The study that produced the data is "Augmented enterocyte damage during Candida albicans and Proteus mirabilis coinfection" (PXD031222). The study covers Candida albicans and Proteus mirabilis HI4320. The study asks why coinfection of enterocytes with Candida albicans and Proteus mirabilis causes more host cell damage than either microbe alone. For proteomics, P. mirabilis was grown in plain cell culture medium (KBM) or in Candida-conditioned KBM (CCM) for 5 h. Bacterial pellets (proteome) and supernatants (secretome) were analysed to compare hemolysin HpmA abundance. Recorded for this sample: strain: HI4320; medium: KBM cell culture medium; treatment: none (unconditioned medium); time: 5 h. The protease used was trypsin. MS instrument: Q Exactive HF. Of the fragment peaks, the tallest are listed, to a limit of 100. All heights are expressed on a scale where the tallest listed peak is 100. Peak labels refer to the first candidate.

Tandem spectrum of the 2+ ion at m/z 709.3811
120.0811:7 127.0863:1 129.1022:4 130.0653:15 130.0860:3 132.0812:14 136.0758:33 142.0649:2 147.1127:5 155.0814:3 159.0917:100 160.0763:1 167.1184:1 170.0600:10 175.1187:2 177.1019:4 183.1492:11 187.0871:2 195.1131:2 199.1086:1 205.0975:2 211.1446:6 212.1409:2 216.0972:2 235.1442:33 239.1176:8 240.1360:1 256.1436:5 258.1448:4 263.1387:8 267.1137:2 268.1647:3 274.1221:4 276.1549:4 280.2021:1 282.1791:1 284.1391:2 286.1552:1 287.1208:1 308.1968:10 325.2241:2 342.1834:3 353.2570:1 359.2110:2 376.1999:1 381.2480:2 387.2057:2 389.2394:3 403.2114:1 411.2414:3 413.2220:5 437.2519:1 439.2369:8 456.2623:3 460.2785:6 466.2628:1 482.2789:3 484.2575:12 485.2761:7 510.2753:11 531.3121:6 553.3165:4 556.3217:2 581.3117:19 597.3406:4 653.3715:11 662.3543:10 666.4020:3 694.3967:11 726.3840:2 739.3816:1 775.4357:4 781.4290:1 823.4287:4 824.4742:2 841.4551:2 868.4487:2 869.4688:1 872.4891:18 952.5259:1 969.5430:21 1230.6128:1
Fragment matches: 129.1022 (y1-H2O) | 130.0860 (y1-NH3) | 136.0758 (imm. Y) | 147.1127 (y1) | 159.0917 (imm. W) | 167.1184 (int(PP-CO)) | 183.1492 (int(PI-CO)) | 195.1131 (int(PP)) | 211.1446 (int(PI)) | 235.1442 (a2) | 256.1436 (int(WP-CO)) | 258.1448 (y2-H2O) | 263.1387 (b2) | 274.1221 (int(MAA)) | 276.1549 (y2) | 284.1391 (int(WP)) | 286.1552 (int(VW)) | 308.1968 (int(PPI)) | 342.1834 (int(PIM)) | 387.2057 (int(IMAA)) | 389.2394 (y3) | 413.2220 (int(PIMA)) | 439.2369 (int(PPIM)) | 460.2785 (y4) | 484.2575 (int(PIMAA)) | 485.2761 (y9 2+) | 510.2753 (int(PPIMA)) | 531.3121 (y5) | 581.3117 (int(PPIMAA)) | 597.3406 (int(PIMAAI)) | 662.3543 (y6) | 775.4357 (y7) | 872.4891 (y8) | 969.5430 (y9)
Putative IDs:
1. YVWPPIMAAIEK - 99%
Modified residues: none; Molecular formula: C69H104N14O16S; Monoisotopic mass: 1416.7475 Da; Mass error: +0.1 ppm; Matched intensity: 70%; Cleavages seen: 10 of 11; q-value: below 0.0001; Source protein: ATP synthase subunit b (atpF, B4F0E3); Protein's organism: Proteus mirabilis; Neutral mass: 1416.748 Da; Residues whose order the peaks leave open: Y1-V2